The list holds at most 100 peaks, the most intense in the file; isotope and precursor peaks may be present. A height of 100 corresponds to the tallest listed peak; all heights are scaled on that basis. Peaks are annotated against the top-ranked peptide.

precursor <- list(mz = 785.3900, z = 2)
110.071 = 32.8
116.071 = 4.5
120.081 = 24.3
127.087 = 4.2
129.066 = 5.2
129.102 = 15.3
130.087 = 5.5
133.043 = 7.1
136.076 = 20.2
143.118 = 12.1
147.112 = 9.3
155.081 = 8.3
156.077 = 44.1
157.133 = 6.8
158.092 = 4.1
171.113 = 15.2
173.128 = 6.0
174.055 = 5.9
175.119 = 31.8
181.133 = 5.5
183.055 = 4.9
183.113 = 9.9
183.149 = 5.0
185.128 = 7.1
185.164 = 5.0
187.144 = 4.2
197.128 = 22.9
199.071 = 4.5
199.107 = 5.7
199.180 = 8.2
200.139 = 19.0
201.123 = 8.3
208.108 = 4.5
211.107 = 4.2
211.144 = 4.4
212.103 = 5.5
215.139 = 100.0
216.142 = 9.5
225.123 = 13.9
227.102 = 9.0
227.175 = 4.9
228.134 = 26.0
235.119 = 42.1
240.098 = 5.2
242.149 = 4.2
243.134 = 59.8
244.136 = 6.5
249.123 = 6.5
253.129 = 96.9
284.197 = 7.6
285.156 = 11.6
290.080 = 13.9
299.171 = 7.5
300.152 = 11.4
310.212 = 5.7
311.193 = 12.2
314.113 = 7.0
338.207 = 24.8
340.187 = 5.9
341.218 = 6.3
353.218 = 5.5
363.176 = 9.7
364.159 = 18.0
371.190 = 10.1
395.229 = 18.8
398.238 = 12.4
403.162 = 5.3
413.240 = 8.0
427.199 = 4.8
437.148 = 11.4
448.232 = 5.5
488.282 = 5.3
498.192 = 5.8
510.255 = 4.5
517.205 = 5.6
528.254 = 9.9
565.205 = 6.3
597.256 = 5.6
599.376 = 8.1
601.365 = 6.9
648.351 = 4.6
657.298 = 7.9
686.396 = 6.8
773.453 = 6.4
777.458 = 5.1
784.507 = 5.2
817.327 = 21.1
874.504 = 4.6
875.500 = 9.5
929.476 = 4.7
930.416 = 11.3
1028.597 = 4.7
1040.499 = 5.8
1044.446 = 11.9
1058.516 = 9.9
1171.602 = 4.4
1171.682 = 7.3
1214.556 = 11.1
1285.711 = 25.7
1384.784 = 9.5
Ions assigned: 110.07 -> imm. H | 120.08 -> imm. F | 133.04 -> imm. C(cam) | 143.12 -> internal LG-28 | 156.08 -> y1 | 171.11 -> internal LG | 199.18 -> internal LL-28 | 200.14 -> internal LN-28 | 215.14 -> a2 | 216.14 -> a2 M+1 | 225.12 -> b2-18 | 227.18 -> internal LL | 228.13 -> internal LN | 235.12 -> y2-18 | 243.13 -> b2 | 244.14 -> b2 M+1 | 253.13 -> y2 | 284.20 -> internal LLG | 285.16 -> internal GLN | 290.08 -> internal C(+57.02)E | 338.21 -> b3-18 | 341.22 -> internal LNL | 363.18 -> y3-18 | 364.16 -> y3-17 | 395.23 -> b4-18 | 398.24 -> internal LGLN | 403.16 -> internal LC(+57.02)E | 413.24 -> b4 | 437.15 -> internal C(+57.02)EF | 517.21 -> internal NLC(+57.02)E | 528.25 -> y4 | 565.21 -> internal C(+57.02)EFQ | 657.30 -> y5 | 817.33 -> y6 | 930.42 -> y7 | 1044.45 -> y8 | 1214.56 -> y10
Putative peptide: ELLGLNLC(+57.02)EFQPH
Conf.: 0.99
Competing matches: -
Modified residues: carbamidomethylation on C8
Elemental formula: C70H108N18O21S
Precursor mass error: -0.2 ppm
Explained intensity: 61%
Bond coverage: 10 of 12
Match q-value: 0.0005
Species: Spodoptera frugiperda
Observed mass: 1568.765 Da
Residues the ladder does not order: E1-L2, F10-Q11

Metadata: The study covers Spodoptera frugiperda and Trichoplusia ni. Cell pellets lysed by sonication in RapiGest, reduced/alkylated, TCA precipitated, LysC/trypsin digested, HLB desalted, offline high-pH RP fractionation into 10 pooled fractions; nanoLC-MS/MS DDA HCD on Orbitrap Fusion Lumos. Experimental condition: strain: Sf21; material: cells; extract: tryptic peptides, high pH reversed-phase prefractionated; method: MaxQuant Andromeda peak list, HCD FTMS. Peptides were generated by digestion with trypsin. Processing: isotope clusters collapsed and converted to charge 1; other peaks left as measured.